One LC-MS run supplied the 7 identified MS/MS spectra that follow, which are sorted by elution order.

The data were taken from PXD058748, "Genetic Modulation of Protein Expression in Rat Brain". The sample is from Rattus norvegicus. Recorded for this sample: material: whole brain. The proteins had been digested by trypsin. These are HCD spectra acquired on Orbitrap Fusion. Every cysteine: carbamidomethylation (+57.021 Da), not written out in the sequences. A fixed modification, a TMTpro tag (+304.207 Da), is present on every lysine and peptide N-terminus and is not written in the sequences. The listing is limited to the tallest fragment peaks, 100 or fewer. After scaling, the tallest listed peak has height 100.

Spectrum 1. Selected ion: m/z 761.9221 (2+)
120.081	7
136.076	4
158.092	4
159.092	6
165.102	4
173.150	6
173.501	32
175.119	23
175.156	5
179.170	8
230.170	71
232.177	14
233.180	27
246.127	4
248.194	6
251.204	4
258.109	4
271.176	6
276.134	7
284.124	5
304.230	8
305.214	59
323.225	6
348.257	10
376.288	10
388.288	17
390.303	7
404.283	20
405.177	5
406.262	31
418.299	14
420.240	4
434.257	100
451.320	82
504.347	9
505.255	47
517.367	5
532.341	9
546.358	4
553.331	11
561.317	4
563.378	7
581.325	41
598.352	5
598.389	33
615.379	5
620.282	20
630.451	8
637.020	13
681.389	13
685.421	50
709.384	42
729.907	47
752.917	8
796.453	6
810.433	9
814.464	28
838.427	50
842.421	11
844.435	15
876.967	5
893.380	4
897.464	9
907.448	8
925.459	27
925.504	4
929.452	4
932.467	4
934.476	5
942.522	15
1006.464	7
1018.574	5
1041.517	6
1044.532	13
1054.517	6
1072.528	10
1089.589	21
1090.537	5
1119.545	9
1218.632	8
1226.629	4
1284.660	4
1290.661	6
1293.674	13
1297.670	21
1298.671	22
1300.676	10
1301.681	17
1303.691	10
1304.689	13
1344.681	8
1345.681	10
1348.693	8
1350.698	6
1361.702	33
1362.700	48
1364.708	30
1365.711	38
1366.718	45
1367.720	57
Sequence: EFQESFK (prob. 0.99)
Explained peaks: 120.08 immonium F | 305.21 whole tag | 405.18 int FQE | 406.26 a1 | 434.26 b1 | 451.32 y1 | 553.33 a2 | 581.33 b2 | 598.39 y2 | 681.39 a3 | 685.42 y3 | 709.38 b3 | 752.92 precursor-18^2+ | 796.45 y4-18 | 810.43 a4 | 814.46 y4 | 838.43 b4 | 897.46 a5 | 907.45 b5-18 | 925.46 b5 | 942.52 y5 | 1044.53 a6 | 1054.52 b6-18 | 1072.53 b6 | 1089.59 y6
Probable co-eluting peptide: VILASDDGCIR, 2+, precursor 761.91. Ions: 175.12 y1 | 505.26 y4 | 517.37 b2 | 620.28 y5 | 630.45 b3 | 893.38 y8 | 1006.46 y9 | 1018.57 b7 | 1119.55 y10

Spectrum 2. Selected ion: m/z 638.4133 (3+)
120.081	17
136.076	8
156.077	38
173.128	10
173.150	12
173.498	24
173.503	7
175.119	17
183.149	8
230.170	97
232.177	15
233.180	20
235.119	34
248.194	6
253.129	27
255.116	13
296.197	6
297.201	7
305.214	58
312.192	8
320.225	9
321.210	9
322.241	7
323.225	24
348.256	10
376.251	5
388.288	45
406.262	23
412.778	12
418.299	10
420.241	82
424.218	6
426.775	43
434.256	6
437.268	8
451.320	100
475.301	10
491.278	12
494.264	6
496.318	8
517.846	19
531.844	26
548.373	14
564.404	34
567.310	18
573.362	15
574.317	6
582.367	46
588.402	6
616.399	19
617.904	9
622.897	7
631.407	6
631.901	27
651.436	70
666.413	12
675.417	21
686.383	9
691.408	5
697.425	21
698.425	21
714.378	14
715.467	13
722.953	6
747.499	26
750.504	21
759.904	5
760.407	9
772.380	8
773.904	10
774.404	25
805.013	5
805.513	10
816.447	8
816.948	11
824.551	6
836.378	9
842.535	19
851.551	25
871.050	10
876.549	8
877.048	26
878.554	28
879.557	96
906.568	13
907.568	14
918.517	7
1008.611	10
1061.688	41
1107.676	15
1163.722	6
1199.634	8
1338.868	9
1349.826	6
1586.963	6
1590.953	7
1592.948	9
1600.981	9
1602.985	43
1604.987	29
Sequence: DKPLTVSLK (prob. 0.99)
Explained peaks: 305.21 whole tag | 312.19 int PLT | 420.24 b1 | 426.78 b2^2+ | 451.32 y1 | 475.30 b3^2+ | 531.84 b4^2+ | 564.40 y2 | 573.36 b5-18^2+ | 582.37 b5^2+ | 622.90 b6-18^2+ | 631.90 b6^2+ | 651.44 y3 | 666.41 b7-18^2+ | 675.42 b7^2+ | 722.95 b8-18^2+ | 747.50 y8^2+ | 750.50 y4 | 824.55 a2 | 851.55 y5 | 1061.69 y7 | 1163.72 b5 | 1349.83 b7

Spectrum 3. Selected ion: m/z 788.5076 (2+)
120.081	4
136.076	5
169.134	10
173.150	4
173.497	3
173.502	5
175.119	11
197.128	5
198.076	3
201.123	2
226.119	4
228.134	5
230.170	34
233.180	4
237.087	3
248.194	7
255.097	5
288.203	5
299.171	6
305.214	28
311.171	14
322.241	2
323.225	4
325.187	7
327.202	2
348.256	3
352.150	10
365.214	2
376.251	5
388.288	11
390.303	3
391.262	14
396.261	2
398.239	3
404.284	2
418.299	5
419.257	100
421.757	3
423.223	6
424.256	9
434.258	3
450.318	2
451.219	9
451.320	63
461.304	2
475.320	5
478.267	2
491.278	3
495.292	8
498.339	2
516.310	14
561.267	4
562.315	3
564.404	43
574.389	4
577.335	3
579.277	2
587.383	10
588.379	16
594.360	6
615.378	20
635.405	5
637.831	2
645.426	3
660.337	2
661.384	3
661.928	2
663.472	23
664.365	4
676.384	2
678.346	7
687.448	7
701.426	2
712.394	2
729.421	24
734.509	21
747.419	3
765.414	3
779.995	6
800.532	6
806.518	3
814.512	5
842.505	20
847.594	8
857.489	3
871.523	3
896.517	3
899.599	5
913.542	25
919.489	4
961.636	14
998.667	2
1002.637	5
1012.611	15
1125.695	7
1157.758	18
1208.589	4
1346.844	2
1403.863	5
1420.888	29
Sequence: NPVNLAVLK (prob. 0.99)
Explained peaks: 169.13 int PV-28 | 197.13 int PV | 228.13 int NL | 299.17 int NLA | 305.21 whole tag | 311.17 int PVN | 327.20 int VNL | 391.26 a1 | 398.24 int VNLA | 419.26 b1 | 424.26 int PVNL | 451.32 y1 | 495.29 int PVNLA | 516.31 b2 | 564.40 y2 | 587.38 a3 | 594.36 int PVNLAV | 615.38 b3 | 663.47 y3 | 701.43 a4 | 712.39 b4-17 | 729.42 b4 | 734.51 y4 | 780.00 precursor-17^2+ | 814.51 a5 | 842.51 b5 | 847.59 y5 | 896.52 b6-17 | 913.54 b6 | 961.64 y6 | 1012.61 b7 | 1125.70 b8 | 1157.76 y8

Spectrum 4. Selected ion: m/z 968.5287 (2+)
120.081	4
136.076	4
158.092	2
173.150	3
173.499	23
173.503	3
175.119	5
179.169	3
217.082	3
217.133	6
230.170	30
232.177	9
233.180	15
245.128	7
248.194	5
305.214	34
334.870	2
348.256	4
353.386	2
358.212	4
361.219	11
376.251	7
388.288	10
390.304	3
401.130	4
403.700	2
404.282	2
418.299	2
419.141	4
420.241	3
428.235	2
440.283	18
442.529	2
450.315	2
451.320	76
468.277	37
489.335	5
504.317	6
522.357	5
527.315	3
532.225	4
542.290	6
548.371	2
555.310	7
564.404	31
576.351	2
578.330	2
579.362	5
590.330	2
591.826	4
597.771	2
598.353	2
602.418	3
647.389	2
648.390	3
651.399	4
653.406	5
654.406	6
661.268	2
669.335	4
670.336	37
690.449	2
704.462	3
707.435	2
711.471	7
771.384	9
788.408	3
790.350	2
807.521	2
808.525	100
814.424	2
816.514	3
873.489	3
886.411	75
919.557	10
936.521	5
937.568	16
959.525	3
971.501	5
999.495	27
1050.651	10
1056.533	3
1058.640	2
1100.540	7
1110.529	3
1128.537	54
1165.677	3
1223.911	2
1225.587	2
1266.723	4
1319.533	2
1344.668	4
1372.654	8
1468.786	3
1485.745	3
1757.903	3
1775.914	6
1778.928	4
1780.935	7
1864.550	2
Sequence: YSDTDIEPFLK (prob. 0.99)
Explained peaks: 120.08 immonium F | 136.08 immonium Y | 217.08 int DT | 217.13 int PF-28 | 245.13 int PF | 305.21 whole tag | 358.21 int PFL | 419.14 int SDTD | 440.28 a1 | 451.32 y1 | 468.28 b1 | 527.32 a2 | 555.31 b2 | 564.40 y2 | 670.34 b3 | 711.47 y3 | 771.38 b4 | 808.53 y4 | 886.41 b5 | 919.56 y5-18 | 937.57 y5 | 959.53 precursor-18^2+ | 971.50 a6 | 999.50 b6 | 1050.65 y6 | 1100.54 a7 | 1110.53 b7-18 | 1128.54 b7 | 1165.68 y7 | 1225.59 b8 | 1266.72 y8 | 1344.67 a9 | 1372.65 b9 | 1468.79 y10 | 1485.75 b10

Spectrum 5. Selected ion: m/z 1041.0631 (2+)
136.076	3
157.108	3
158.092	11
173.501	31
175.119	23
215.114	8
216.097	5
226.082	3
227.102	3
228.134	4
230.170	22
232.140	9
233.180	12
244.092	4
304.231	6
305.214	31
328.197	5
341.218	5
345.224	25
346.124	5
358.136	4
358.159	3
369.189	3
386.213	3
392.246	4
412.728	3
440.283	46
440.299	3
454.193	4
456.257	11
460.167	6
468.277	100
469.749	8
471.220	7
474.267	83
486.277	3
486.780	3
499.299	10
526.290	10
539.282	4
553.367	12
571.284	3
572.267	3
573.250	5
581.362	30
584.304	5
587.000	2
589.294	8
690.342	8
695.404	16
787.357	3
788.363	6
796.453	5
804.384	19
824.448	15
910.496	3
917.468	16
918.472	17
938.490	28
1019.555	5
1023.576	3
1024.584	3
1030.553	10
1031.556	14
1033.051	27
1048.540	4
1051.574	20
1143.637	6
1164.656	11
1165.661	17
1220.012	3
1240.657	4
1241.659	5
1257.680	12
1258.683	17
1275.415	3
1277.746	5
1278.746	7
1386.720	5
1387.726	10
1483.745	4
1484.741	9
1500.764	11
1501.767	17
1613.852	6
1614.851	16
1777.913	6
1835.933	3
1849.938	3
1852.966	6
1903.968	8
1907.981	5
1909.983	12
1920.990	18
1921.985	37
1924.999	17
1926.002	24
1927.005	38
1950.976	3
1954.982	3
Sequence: YINENLIINTDELGR (prob. 0.99)
Explained peaks: 136.08 immonium Y | 157.11 y1-18 | 158.09 y1-17 | 175.12 y1 | 215.11 y2-17 | 216.10 int NT | 226.08 int NE-18 | 228.13 int IN | 232.14 y2 | 244.09 int NE | 305.21 whole tag | 328.20 y3-17 | 341.22 int NLI | 345.22 y3 | 346.12 int TDE | 358.14 int NEN | 358.16 int DEL | 440.28 a1 | 456.26 y4-18 | 460.17 int NTDE | 468.28 b1 | 471.22 int INEN | 474.27 y4 | 553.37 a2 | 571.28 y5-18 | 572.27 y5-17 | 581.36 b2 | 589.29 y5 | 690.34 y6 | 695.40 b3 | 787.36 y7-17 | 796.45 a4 | 804.38 y7 | 824.45 b4 | 910.50 a5 | 917.47 y8 | 918.47 y8 iso1 | 938.49 b5 | 1023.58 a6 | 1024.58 a6 iso1 | 1030.55 y9 | 1051.57 b6 | 1143.64 y10 | 1164.66 b7 | 1240.66 y11-17 | 1241.66 y11-17 iso1 | 1257.68 y11 | 1258.68 y11 iso1 | 1277.75 b8 | 1278.75 b8 iso1 | 1386.72 y12 | 1483.75 y13-17 | 1500.76 y13 | 1501.77 y13 iso1 | 1613.85 y14

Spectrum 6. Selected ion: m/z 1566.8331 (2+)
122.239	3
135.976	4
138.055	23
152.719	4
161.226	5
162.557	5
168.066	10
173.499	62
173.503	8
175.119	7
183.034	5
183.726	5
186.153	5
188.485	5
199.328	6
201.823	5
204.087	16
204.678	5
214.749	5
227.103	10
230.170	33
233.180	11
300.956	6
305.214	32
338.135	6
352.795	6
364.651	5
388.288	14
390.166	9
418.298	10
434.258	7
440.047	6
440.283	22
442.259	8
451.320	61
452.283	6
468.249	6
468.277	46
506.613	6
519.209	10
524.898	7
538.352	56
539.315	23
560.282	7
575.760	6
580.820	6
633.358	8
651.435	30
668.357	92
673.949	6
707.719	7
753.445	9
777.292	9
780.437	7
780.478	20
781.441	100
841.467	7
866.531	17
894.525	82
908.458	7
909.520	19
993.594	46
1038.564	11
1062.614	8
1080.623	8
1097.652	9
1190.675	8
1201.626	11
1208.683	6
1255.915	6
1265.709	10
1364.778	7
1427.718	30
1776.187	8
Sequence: YAELLVSQGVVNQPEYEEEISK (prob. 0.99)
Explained peaks: 227.10 int PE | 305.21 whole tag | 390.17 int PEY | 440.28 a1 | 451.32 y1 | 468.28 b1 | 519.21 int PEYE | 538.35 y2 | 539.32 b2 | 651.44 y3 | 668.36 b3 | 753.45 a4 | 777.29 int PEYEEE | 780.48 y4 | 781.44 b4 | 866.53 a5 | 894.53 b5 | 909.52 y5 | 993.59 b6 | 1038.56 y6 | 1062.61 b7-18 | 1080.62 b7 | 1190.68 b8-18 | 1201.63 y7 | 1208.68 b8 | 1265.71 b9 | 1364.78 b10 | 1427.72 y9

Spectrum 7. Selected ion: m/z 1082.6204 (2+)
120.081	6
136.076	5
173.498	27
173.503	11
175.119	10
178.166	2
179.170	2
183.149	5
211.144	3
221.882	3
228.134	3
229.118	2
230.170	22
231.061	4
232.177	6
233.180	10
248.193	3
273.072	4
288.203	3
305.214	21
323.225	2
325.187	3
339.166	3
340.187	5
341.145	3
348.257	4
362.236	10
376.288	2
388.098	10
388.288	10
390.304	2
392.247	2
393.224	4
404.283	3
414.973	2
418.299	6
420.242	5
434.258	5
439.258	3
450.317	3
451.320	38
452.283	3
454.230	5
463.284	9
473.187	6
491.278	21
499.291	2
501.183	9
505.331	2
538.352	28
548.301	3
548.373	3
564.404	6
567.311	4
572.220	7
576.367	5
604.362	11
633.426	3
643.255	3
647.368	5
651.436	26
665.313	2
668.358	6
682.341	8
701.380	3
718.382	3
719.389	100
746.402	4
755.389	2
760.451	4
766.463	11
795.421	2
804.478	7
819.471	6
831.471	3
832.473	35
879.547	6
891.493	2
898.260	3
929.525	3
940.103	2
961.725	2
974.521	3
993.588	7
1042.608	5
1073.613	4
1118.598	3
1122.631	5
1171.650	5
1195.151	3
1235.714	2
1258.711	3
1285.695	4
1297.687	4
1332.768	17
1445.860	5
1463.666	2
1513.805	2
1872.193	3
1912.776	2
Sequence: GELDLPLENLDLSK (prob. 0.99)
Explained peaks: 183.15 int LP-28 | 211.14 int LP | 228.13 int NL | 229.12 int LD | 305.21 whole tag | 340.19 int PLE | 362.24 b1 | 439.26 int LDLP | 451.32 y1 | 454.23 int PLEN | 463.28 a2 | 491.28 b2 | 538.35 y2 | 567.31 int PLENL | 576.37 a3 | 604.36 b3 | 633.43 y3-18 | 651.44 y3 | 682.34 int PLENLD | 701.38 b4-18 | 719.39 b4 | 766.46 y4 | 804.48 a5 | 832.47 b5 | 879.55 y5 | 929.53 b6 | 993.59 y6 | 1042.61 b7 | 1073.61 precursor-18^2+ | 1122.63 y7 | 1171.65 b8 | 1235.71 y8 | 1285.70 b9 | 1332.77 y9 | 1445.86 y10 | 1513.81 b11